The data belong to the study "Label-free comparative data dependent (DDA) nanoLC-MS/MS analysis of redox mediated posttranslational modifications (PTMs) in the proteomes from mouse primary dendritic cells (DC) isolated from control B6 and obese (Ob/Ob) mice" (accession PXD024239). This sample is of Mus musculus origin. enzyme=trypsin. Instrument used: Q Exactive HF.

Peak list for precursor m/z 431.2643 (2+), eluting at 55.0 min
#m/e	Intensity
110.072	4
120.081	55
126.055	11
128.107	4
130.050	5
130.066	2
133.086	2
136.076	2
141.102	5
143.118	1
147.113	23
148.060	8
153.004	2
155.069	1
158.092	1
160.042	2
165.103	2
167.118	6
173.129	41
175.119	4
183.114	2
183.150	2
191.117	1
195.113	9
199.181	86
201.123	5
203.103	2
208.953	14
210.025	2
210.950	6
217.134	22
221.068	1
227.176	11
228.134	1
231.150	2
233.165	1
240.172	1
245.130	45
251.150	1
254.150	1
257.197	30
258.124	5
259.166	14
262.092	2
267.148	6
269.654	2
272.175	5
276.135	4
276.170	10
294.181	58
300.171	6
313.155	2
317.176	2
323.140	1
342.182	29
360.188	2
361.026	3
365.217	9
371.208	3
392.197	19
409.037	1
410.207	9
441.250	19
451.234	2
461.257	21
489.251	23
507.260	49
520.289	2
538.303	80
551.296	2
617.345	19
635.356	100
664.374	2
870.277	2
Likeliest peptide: ILPPFFK
Conf.: 0.98
PTMs: none
Chemical formula: C46H68N8O8
Calculated monoisotopic mass: 860.5160 Da
Precursor error: -2.3 ppm
Bonds covered: 5 of 6
Taxon: Mus musculus
Measured neutral mass: 860.514 Da
Fragment matches:
  120.081 immonium F
  147.113 y1
  167.118 int. PP-28
  195.113 int. PP
  199.181 a2
  217.134 int. PF-28
  227.176 b2
  245.130 int. PF
  269.654 y4^2
  276.170 y2-18
  294.181 y2
  342.182 int. PPF
  392.197 int. PFF
  441.250 y3
  489.251 int. PPFF
  520.289 y4-18
  538.303 y4
  635.356 y5